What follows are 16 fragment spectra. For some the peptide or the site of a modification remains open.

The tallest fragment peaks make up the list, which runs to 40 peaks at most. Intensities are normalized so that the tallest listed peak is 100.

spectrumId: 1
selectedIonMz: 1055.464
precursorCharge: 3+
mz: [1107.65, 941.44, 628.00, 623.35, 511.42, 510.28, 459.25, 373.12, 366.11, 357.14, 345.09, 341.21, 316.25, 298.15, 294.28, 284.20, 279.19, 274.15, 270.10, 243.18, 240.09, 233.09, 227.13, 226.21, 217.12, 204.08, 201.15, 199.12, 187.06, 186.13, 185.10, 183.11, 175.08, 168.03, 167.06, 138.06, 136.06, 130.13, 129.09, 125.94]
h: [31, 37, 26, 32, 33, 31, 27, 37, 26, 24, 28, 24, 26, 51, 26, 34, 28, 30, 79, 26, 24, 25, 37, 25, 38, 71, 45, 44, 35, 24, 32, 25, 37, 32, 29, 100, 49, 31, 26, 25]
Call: not identified
Neutral mass: 3163.370 Da

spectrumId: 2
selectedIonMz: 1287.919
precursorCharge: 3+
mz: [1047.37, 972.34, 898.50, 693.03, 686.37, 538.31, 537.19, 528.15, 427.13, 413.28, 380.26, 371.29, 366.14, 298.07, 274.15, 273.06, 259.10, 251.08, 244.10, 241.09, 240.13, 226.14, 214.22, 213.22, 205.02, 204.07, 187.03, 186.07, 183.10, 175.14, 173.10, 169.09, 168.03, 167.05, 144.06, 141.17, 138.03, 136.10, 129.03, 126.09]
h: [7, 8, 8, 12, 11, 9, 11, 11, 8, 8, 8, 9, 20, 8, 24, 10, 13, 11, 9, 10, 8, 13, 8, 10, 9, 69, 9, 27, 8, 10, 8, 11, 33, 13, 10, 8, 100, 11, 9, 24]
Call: none found
Neutral mass: 3860.735 Da

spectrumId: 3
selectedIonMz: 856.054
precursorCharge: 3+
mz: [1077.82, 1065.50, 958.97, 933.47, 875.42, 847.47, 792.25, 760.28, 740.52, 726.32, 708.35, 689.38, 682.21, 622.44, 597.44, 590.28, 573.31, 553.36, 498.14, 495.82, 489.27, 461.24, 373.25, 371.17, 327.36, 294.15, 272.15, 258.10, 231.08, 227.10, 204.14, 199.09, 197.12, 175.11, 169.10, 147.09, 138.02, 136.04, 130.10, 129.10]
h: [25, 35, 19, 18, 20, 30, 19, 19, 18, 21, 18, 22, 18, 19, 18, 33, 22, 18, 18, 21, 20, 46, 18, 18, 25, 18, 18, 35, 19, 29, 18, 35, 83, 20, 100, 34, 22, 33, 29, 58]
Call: no peptide assigned
Neutral mass: 2565.140 Da

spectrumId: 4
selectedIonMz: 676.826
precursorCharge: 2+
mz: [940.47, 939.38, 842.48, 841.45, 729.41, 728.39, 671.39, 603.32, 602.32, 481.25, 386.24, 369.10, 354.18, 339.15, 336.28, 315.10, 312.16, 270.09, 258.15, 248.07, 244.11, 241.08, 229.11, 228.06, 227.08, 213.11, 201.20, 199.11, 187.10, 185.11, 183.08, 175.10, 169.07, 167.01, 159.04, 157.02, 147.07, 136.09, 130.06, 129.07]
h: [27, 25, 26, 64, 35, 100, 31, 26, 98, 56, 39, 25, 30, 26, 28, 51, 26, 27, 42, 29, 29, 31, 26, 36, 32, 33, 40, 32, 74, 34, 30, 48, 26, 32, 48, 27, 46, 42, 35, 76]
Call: GEAGVLGS[Phospho]PSAVTK (prob. 98%)
PTMs: phosphorylation on S8; Cleavages seen: 7 of 13; Taxon: Mus musculus; Neutral mass: 1351.637 Da; Residues the ladder does not order: G1-E2, L6-S8, P9-V12
Annotated peaks: 129.07 -> y(1)-H2O | 147.07 -> y(1) | 159.04 -> a(2) | 169.07 -> b(2)-H2O | 187.10 -> b(2) | 248.07 -> y(2) | 258.15 -> b(3) | 315.10 -> b(4) | 336.28 -> y(7)-H3PO4^2+ | 602.32 -> y(6) | 603.32 -> y(6) isotope | 671.39 -> y(7)-H3PO4 | 728.39 -> y(8)-H3PO4 | 729.41 -> y(8)-H3PO4 isotope | 841.45 -> y(9)-H3PO4 | 842.48 -> y(9)-H3PO4 isotope | 939.38 -> y(9) | 940.47 -> y(10)-H3PO4

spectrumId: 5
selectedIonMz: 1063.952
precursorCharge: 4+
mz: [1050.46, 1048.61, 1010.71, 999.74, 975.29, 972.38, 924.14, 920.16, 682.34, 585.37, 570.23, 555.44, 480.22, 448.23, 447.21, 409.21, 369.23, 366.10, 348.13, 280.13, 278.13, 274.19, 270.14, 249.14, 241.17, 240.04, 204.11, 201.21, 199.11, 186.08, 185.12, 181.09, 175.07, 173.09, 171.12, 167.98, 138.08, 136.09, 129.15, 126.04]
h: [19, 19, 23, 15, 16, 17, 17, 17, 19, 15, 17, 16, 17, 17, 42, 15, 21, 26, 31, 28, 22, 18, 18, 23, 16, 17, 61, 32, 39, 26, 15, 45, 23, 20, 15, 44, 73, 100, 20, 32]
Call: unassigned
Neutral mass: 4251.779 Da

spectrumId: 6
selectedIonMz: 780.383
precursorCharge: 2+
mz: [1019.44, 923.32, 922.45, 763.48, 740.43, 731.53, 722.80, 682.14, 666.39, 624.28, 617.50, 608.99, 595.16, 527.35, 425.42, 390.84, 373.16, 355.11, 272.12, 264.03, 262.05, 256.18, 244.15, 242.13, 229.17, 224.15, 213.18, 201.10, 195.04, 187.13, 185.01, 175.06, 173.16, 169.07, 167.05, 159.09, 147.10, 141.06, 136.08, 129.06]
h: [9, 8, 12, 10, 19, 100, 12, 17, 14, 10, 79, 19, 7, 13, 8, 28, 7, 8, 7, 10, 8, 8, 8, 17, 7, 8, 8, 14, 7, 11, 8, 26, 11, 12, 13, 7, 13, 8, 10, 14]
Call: unknown
Neutral mass: 1558.751 Da

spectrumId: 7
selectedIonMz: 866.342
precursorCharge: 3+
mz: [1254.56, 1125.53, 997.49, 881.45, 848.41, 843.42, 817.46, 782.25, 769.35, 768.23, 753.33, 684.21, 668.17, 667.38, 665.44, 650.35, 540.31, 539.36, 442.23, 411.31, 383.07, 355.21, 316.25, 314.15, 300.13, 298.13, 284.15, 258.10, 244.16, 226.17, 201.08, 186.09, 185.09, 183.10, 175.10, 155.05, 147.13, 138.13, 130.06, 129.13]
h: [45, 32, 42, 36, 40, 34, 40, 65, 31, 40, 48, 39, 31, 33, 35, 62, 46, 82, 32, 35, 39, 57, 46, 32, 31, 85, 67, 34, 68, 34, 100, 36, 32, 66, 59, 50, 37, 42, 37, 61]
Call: EADIDSSDES[Phospho]DVEEDVDQPSAHK (prob. 80%); EADIDSS[Phospho]DESDVEEDVDQPSAHK (prob. 10%); EADIDS[Phospho]SDESDVEEDVDQPSAHK (prob. 5%)
The doubt is over which residue is modified.
Taxon: Mus musculus; Neutral mass: 2596.004 Da
Annotated peaks for the leading candidate: 129.13 -> y(1)-H2O | 147.13 -> y(1) | 183.10 -> b(2)-H2O | 201.08 -> b(2) | 284.15 -> y(2) | 298.13 -> b(3)-H2O | 316.25 -> b(3) or b(6)^2+ | 355.21 -> y(3) | 442.23 -> y(4) | 539.36 -> y(5) | 667.38 -> y(6) | 782.25 -> y(7) | 881.45 -> y(8) | 1125.53 -> y(10) | 1254.56 -> y(11)

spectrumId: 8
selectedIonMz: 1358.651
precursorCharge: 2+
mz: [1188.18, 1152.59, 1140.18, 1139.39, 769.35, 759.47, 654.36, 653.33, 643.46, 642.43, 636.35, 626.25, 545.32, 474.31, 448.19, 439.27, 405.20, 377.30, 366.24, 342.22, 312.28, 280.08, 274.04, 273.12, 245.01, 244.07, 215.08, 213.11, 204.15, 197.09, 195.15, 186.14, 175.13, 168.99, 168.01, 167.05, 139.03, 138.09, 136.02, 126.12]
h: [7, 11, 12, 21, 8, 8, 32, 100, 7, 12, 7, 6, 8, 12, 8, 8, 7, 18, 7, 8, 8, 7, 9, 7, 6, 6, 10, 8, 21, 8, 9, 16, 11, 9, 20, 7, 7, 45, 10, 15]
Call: no confident match
Neutral mass: 2715.287 Da

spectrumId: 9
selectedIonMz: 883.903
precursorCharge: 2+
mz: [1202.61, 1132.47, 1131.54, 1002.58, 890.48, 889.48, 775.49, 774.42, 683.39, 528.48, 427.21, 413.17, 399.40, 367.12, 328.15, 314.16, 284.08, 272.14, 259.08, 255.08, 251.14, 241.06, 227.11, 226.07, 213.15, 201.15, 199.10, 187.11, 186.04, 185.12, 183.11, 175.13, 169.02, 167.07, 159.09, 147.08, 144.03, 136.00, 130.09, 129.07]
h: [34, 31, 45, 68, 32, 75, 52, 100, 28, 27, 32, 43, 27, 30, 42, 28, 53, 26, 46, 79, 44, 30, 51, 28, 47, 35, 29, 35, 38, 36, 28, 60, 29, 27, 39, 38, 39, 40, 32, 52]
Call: no reliable match
Neutral mass: 1765.791 Da

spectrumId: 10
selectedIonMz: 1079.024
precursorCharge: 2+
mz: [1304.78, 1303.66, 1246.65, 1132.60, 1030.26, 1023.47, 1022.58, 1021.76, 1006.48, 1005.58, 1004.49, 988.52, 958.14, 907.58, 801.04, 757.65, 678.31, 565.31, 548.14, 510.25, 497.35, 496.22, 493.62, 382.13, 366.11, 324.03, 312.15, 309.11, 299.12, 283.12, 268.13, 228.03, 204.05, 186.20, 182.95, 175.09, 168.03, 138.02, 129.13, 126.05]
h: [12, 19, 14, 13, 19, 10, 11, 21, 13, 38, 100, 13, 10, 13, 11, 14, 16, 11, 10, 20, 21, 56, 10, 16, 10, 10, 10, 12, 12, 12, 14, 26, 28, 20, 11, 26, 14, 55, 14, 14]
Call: ASSVNSPLGNKPQTLS[Phospho]PSHR (prob. 95%)
PTMs: phosphorylation on S16; Cleavages seen: 3 of 19; Taxon: Mus musculus; Neutral mass: 2156.033 Da; Residues the ladder does not order: A1-S16, P17-S18
Annotated peaks: 175.09 -> y(1) | 228.03 -> b(3)-H2O | 312.15 -> y(2) | 382.13 -> y(3)-NH3 | 496.22 -> y(4) | 497.35 -> y(4) isotope | 565.31 -> y(5)-H3PO4 | 678.31 -> y(6)-H3PO4 | 757.65 -> y(14)-H3PO4^2+ or y(13)^2+ | 801.04 -> y(15)-H3PO4^2+ | 907.58 -> y(8)-H3PO4 or y(17)-H3PO4^2+ | 988.52 -> y(8)-NH3 | 1004.49 -> y(9)-H3PO4 | 1030.26 -> precursor-H3PO4^2+ | 1132.60 -> y(10)-H3PO4 | 1246.65 -> y(11)-H3PO4 | 1303.66 -> y(12)-H3PO4 | 1304.78 -> y(12)-H3PO4 isotope

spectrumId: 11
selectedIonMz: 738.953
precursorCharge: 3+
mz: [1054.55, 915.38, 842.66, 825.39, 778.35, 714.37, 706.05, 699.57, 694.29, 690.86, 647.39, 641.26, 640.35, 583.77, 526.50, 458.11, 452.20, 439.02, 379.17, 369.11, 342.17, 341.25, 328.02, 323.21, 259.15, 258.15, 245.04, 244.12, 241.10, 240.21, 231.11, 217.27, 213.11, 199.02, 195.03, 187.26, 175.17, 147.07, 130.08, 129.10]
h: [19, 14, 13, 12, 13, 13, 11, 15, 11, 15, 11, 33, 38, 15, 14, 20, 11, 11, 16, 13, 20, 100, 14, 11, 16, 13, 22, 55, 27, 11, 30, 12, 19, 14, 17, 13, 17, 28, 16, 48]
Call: unknown
Neutral mass: 2213.837 Da

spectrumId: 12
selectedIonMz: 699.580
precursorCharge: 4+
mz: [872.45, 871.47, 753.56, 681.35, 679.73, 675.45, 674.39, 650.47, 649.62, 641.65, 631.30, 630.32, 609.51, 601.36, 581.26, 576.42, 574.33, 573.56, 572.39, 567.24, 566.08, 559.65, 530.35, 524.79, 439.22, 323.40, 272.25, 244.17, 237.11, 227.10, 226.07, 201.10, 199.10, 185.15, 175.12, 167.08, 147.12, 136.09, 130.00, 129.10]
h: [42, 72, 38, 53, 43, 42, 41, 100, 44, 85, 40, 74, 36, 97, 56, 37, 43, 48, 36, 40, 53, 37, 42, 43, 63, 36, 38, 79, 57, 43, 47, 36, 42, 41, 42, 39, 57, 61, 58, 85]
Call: RNS[Phospho]VHGDGDQLVIHGEEPPFTNAPK via the M+1 peak (prob. 99%)
PTMs: phosphorylation on S3; Cleavages seen: 8 of 24; Taxon: Mus musculus; Neutral mass: 2794.291 Da (M+1 peak); Residues the ladder does not order: R1-N2, S3-V4, H5-L11, I13-E17, P18-F20, T21-A23
Annotated peaks: 129.10 -> a(1) or y(1)-H2O | 136.09 -> b(2)^2+ | 147.12 -> y(1) | 244.17 -> y(2) | 439.22 -> b(4)-H3PO4 | 530.35 -> y(5) | 630.32 -> b(11)^2+ | 679.73 -> b(12)^2+ | 753.56 -> y(21)^3+ | 871.47 -> y(8) | 872.45 -> y(8) isotope

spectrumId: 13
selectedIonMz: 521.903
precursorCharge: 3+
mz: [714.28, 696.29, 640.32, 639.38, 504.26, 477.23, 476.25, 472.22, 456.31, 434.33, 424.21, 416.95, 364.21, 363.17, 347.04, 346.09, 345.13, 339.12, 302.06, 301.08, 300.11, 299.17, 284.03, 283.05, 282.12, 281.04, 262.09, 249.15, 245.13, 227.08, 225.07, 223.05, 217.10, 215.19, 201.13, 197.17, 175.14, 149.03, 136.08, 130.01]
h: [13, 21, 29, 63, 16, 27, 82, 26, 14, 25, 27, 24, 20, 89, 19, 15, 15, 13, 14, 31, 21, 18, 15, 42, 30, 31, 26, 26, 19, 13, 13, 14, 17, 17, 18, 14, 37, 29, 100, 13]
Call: ELGS[Phospho]TEDIYITSR (prob. 60%); ELGST[Phospho]EDIYITSR (prob. 40%)
The doubt is over which residue is modified.
Taxon: Mus musculus; Neutral mass: 1562.687 Da
Annotated peaks for the leading candidate: 136.08 -> immonium Y | 175.14 -> y(1) | 215.19 -> a(2) | 225.07 -> b(2)-H2O | 245.13 -> y(2)-NH3 | 262.09 -> y(2) | 300.11 -> b(3) | 345.13 -> y(3)-H2O | 363.17 -> y(3) | 364.21 -> y(3) isotope | 434.33 -> y(7)^2+ | 476.25 -> y(4) | 477.23 -> y(4) isotope | 639.38 -> y(5) | 640.32 -> y(5) isotope | 714.28 -> b(7)-H3PO4

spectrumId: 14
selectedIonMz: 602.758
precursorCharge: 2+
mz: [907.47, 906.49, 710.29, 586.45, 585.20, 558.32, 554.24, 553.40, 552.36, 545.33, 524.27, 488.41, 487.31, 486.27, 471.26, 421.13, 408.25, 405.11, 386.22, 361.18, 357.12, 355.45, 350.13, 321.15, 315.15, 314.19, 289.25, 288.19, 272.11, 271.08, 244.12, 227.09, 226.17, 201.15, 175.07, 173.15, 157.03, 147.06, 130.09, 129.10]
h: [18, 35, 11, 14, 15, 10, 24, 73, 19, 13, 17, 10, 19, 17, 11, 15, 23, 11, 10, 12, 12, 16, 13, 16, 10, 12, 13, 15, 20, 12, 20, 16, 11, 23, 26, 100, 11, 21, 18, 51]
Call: TVSDNS[Phospho]LSSSK (prob. 65%); TVSDNSLS[Phospho]SSK (prob. 25%); TVS[Phospho]DNSLSSSK (prob. 5%)
The doubt is over which residue is modified.
Taxon: Mus musculus; Neutral mass: 1203.501 Da
Annotated peaks for the leading candidate: 129.10 -> y(1)-H2O | 147.06 -> y(1) | 173.15 -> a(2) | 201.15 -> b(2) | 288.19 -> b(3) | 321.15 -> y(3) | 408.25 -> y(4) | 552.36 -> y(10)^2+ | 553.40 -> precursor-H3PO4^2+ | 906.49 -> y(9)-H3PO4 | 907.47 -> y(9)-H3PO4 isotope

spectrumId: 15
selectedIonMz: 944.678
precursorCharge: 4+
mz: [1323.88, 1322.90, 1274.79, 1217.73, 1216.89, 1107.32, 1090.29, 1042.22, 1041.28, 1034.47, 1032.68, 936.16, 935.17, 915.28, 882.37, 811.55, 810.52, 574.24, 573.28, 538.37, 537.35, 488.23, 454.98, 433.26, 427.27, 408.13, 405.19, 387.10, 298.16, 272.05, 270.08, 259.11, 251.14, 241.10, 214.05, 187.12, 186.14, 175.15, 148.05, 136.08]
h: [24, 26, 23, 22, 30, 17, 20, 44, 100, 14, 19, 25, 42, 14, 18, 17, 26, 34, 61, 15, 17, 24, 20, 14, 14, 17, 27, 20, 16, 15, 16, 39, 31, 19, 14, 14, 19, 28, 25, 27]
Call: unknown
Neutral mass: 3774.683 Da

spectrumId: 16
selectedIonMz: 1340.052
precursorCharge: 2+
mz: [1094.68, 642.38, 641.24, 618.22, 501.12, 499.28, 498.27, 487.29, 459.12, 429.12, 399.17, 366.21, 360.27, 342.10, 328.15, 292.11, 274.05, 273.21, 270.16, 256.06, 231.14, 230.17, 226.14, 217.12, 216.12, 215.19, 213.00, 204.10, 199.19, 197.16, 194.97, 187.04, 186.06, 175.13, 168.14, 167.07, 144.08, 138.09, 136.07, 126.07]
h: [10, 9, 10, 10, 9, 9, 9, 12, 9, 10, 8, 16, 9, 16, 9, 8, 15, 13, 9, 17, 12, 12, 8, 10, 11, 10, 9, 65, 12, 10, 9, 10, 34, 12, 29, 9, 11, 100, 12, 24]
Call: unidentified
Neutral mass: 2678.089 Da

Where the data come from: Source species: Mus musculus. The experiment used Orbitrap Fusion Lumos as its mass spectrometer. Fragment masses are of low resolution, good to about 0.5 m/z.